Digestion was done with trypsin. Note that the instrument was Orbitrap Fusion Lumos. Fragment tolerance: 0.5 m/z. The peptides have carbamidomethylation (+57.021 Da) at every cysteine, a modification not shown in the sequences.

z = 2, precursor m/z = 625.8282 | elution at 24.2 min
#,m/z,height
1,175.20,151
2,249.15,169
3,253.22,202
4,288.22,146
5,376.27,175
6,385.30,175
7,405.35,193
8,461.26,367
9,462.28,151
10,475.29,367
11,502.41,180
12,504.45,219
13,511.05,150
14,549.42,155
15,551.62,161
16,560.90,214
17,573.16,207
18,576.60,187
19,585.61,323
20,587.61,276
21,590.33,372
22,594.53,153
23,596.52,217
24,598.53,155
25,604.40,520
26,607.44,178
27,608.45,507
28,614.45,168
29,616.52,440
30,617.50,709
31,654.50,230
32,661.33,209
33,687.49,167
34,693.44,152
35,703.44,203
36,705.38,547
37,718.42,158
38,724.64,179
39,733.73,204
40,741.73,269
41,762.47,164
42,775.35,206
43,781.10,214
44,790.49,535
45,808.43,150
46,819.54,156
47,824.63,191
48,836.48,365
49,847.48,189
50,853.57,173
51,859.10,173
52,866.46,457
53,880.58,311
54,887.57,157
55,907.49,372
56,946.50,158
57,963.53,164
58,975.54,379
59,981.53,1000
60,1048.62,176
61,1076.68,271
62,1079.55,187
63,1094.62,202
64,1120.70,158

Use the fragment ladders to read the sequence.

The precursor at m/z 625.8282 with charge 2+ has a neutral mass of 1249.642 Da.

y ladder as read from the C-terminus, with water plus a proton (19.018) as the base:
y1 175.20: +156.18 = R
y? 461.26: +286.06 = a gap, not read here
y? 590.33: +129.07 = E
y? 703.44: +113.11 = L/I
y? 866.46: +163.02 = Y
y? 981.53: +115.07 = D
Taking the last y ion from MH+ leaves 269.12 = perhaps L/I + R (order unknown)

b ladder (N-terminus first), start = proton (1.007):
b? 385.30: +384.29 = a gap, not read here
b? 661.33: +276.03 = perhaps E + F, or E + M(+15.99), or L/I + Y (order unknown)
b? 790.49: +129.16 = E
b? 847.48: +56.99 = G
b? 975.54: +128.06 = K/Q
b? 1076.68: +101.14 = T
From the last b ion to the whole peptide (MH+, less water): 155.96 = R

Sequence with mass gaps: <269.12>DYLEG(K/Q)TR. L stands for leucine or isoleucine, which have the same mass.

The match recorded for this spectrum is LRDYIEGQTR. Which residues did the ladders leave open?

LR weighs 269.185, for the gap of 269.12.
The whole peptide comes to 1249.641 Da, against 1249.642 measured.

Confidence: 99%
Peak labels: y1 +R 175.20, y4 +GQT 461.26, y5 +E 590.33, y6 +I 703.44, y7 +Y 866.46, y8 +D 981.53, b3 +LRD 385.30, b5 +YI 661.33, b6 +E 790.49, b7 +G 847.48, b8 +Q 975.54, b9 +T 1076.68, y8-H2O 963.53, b2-NH3 253.22, a6 762.47, a9 1048.62, precursor-H2O++ 616.52, y4 M+1 462.28